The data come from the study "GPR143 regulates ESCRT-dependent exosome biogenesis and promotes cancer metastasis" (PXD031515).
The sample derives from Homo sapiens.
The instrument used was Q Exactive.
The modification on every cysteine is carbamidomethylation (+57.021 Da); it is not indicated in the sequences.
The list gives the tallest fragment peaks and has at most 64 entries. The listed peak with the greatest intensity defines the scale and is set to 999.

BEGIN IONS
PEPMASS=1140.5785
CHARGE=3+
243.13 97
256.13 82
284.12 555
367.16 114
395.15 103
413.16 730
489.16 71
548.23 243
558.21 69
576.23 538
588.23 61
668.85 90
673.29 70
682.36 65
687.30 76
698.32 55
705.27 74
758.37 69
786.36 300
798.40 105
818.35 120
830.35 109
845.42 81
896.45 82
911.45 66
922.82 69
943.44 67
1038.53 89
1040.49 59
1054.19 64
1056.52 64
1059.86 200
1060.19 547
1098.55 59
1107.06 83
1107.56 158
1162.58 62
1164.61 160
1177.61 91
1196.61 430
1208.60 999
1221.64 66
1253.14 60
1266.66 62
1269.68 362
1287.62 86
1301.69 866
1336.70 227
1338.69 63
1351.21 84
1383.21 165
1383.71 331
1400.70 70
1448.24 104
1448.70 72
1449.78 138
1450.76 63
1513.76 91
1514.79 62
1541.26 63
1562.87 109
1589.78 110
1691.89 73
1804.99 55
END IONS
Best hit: no confident match